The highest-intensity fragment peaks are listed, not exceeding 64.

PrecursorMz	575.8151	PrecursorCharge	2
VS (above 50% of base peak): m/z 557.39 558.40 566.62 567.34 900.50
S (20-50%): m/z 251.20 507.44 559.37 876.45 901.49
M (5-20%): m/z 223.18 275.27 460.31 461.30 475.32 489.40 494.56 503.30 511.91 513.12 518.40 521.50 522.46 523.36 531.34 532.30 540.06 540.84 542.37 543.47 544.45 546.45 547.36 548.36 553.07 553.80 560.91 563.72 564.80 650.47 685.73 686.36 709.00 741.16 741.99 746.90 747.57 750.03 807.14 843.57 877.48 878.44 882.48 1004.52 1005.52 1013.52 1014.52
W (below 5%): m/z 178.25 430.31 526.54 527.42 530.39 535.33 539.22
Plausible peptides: {"HIGPNEVEKK": "confident"}
Modified residues: none
Formula: C50H83N15O16
Calculated monoisotopic mass: 1149.6142 Da
Precursor error: +1.2 ppm
Matched intensity: 43%
Bond coverage: 6 of 9
Neutral mass: 1149.616 Da
Fragment assignments: 566.62 = prec-H2O^2+ | 900.50 = y(8) | 901.49 = y(8) M+1 | 507.44 = y(9)^2+ | 251.20 = b(2) | 876.45 = b(8) | 223.18 = a(2) | 1004.52 = b(9) | 1013.52 = y(9) | 877.48 = b(8) M+1 | 275.27 = y(2) | 503.30 = y(4) | 1005.52 = b(9) M+1 | 843.57 = y(7) | 882.48 = y(8)-H2O | 1014.52 = y(9) M+1

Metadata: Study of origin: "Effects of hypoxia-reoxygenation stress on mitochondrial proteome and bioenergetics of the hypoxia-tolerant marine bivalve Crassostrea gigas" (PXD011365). Species: Magallana gigas. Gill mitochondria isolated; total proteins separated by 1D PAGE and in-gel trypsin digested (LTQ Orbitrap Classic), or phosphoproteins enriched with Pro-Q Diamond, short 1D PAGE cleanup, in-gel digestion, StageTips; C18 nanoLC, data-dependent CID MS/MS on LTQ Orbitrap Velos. Sample conditions: material: gill mitochondria; extract: phosphoprotein-enriched mitochondrial proteins. Proteolytic enzyme: trypsin. Low-resolution MS/MS; allow 0.5 m/z on fragment masses.